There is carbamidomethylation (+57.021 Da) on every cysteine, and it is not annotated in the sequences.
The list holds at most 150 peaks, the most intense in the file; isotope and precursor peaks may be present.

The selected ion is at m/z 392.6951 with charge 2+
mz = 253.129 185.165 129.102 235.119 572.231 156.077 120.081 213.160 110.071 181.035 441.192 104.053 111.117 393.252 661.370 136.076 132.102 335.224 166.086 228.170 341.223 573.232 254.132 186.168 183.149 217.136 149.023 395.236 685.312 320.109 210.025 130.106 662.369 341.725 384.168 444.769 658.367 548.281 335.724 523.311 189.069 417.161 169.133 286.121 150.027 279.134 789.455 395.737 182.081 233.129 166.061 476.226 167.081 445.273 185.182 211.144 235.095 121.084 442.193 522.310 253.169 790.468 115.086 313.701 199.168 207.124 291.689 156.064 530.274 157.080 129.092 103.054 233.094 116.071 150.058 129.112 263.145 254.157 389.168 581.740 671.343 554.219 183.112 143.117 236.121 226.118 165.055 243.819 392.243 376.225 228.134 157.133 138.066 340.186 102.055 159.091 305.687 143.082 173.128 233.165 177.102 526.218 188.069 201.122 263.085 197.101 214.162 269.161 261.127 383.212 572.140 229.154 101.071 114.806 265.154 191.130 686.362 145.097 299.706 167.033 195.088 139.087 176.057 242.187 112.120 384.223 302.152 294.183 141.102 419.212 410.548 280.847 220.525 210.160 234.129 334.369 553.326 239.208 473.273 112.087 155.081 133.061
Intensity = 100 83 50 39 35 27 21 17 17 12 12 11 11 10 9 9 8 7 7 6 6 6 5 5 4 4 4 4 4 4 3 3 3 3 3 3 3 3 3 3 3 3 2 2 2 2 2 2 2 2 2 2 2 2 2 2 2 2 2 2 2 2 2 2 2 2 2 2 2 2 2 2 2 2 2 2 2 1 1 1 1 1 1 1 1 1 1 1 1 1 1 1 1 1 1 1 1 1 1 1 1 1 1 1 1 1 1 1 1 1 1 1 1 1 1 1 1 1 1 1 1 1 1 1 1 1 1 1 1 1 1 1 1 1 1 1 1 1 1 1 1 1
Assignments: {"156.077": "y1 +H", "253.129": "y2 +P", "384.168": "y3 +M", "441.192": "y4 +G", "572.231": "y5 +M", "685.312": "y6 +I", "213.160": "b2 +VI", "138.066": "y1-H2O", "235.119": "y2-H2O", "383.212": "b4-H2O", "185.165": "a2", "189.069": "internal MG", "286.121": "internal GMP", "302.152": "internal IMG", "320.109": "internal MGM", "417.161": "internal MGMP", "104.053": "Imm-M", "110.071": "Imm-H", "157.080": "y1 isotope", "186.168": "a2 isotope", "214.162": "b2 isotope", "236.121": "y2-H2O isotope", "254.132": "y2 isotope", "442.193": "y4 isotope", "573.232": "y5 isotope"}
Call: VIMGMPH
P(correct): 0.99
Alternative assignments: none in contention
PTMs: none
Elemental formula: C34H57N9O8S2
Calculated monoisotopic mass: 783.3772 Da
Mass error: -1.9 ppm
Matched intensity: 54%
Cleavages seen: 6 of 6
Protein: 2-oxoglutarate dehydrogenase complex component E1 (OGDH, Q02218)
Location: 305-311
Measured neutral mass: 783.376 Da
Order taken from the database: none

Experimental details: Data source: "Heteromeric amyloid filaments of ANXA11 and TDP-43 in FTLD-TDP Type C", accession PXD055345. The biological material was derived from Homo sapiens. Conditions of this sample: material: prefrontal cortex, sarkosyl-insoluble filament extract; clinical group: FTLD-TDP type C; extract: sarkosyl-insoluble, chymotrypsin digest; fraction: 4. Digest: chymotrypsin. Run on Q Exactive Plus, fragmented with HCD.